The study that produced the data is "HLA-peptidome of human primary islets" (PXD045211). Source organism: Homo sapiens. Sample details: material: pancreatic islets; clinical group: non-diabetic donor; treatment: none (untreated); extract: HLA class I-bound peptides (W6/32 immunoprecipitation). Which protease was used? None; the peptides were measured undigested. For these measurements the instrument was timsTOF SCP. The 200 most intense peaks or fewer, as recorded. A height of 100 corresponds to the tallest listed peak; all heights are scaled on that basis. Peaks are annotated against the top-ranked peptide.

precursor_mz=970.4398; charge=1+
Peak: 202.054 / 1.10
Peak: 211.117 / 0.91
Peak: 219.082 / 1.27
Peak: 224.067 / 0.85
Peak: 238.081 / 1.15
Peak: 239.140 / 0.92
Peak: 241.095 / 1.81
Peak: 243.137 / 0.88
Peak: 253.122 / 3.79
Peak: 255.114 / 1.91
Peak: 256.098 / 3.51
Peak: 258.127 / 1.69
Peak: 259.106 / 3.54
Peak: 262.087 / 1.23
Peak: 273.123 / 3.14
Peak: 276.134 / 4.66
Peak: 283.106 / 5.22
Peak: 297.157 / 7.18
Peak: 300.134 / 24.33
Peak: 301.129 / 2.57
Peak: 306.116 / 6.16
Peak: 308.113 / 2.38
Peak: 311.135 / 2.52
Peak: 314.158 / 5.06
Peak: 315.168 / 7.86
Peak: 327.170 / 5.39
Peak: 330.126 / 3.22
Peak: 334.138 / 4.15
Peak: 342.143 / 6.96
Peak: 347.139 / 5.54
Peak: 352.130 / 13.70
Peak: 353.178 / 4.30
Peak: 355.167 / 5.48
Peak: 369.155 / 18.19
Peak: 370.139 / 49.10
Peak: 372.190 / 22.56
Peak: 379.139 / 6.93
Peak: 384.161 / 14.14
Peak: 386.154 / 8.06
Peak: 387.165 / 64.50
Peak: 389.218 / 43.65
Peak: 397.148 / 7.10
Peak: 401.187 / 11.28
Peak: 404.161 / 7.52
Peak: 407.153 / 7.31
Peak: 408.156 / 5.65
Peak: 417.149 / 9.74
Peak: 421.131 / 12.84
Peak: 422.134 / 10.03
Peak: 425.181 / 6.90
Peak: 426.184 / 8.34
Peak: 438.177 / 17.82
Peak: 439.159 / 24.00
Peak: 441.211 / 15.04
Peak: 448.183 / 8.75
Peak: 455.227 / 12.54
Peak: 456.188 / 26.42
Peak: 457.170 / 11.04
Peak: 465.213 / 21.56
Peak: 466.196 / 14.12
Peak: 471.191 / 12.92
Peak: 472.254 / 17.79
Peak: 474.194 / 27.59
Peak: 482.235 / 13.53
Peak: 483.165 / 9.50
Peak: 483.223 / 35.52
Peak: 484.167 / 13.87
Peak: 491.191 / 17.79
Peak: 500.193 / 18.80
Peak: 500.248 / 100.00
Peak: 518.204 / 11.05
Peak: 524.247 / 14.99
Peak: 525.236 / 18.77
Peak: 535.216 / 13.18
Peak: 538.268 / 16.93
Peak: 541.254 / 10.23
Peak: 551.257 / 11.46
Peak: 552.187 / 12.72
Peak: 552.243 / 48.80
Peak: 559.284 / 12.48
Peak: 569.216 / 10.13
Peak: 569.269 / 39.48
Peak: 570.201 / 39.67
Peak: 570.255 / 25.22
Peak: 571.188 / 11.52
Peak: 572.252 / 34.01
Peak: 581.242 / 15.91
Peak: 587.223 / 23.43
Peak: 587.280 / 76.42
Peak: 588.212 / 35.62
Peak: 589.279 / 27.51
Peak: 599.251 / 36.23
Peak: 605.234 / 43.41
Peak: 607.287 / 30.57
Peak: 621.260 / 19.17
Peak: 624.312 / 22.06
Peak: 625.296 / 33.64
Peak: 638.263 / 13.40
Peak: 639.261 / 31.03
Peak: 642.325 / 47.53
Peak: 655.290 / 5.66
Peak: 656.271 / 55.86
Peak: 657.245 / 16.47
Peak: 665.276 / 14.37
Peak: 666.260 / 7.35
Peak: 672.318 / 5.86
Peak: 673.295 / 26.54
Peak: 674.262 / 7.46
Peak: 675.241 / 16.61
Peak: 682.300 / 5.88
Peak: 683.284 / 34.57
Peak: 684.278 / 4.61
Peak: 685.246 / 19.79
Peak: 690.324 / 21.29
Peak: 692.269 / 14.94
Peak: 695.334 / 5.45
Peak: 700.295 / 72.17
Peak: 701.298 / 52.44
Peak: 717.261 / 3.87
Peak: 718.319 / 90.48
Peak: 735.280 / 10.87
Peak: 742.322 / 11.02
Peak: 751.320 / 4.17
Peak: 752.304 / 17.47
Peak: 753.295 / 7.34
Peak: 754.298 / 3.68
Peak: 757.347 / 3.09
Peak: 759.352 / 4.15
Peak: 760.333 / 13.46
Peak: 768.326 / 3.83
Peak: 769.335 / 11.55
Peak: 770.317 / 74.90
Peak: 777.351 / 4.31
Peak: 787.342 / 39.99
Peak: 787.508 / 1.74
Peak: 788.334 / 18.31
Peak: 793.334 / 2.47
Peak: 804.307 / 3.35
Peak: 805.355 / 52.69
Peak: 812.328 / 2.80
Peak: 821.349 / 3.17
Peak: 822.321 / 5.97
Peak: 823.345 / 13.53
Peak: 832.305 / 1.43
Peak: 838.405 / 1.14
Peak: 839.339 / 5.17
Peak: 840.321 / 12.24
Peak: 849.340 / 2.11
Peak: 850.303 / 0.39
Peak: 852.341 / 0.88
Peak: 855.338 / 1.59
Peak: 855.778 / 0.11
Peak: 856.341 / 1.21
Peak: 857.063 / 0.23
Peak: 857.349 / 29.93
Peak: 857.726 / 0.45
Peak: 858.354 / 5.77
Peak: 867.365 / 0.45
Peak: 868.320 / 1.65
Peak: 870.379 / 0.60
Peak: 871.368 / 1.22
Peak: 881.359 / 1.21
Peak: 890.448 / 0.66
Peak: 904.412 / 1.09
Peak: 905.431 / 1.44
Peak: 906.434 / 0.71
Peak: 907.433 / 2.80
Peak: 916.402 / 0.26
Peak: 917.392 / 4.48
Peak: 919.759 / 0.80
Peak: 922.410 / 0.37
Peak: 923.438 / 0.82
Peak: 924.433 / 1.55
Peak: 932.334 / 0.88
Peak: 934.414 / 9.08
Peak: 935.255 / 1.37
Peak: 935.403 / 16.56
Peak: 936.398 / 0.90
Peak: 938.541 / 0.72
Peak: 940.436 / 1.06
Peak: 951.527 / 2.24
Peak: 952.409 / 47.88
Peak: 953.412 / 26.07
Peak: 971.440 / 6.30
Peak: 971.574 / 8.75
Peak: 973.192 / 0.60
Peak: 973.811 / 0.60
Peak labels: internal SM (219.082) | internal SNG-18 (241.095) | y2 (253.122) | internal GQS-18 (255.114) | internal SNG (259.106) | internal GQS (273.123) | internal NGQ (300.134) | internal SMS (306.116) | b3 (315.168) | internal QSM (347.139) | b4-17 (355.167) | b4 (372.190) | y3 (384.161) | internal SNGQ (387.165) | internal GQSM (404.161) | y4 (471.191) | a5 (472.254) | b5-18 (482.235) | b5-17 (483.223) | b5 (500.248) | a6 (559.284) | b6-18 (569.269) | b6-17 (570.255) | y5-18 (581.242) | b6 (587.280) | y5 (599.251) | y6-18 (638.263) | y6 (656.271) | a7 (690.324) | b7 (718.319) | y7-18 (752.304) | y7-17 (753.295) | y7-17+i (754.298) | y7 (770.317) | a8 (777.351) | b8-18 (787.342) | b8-17 (788.334) | b8 (805.355) | y8-18 (839.339) | y8-17 (840.321) | y8 (857.349) | y8+i (858.354)
Plausible peptides:
- ISNGQSMSF, 0.99
Modifications: none
Precursor mass error: +10.2 ppm
Matched intensity: 38%
Backbone bonds with an ion: 8 of 8
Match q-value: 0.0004
Species: Homo sapiens
Neutral mass: 969.433 Da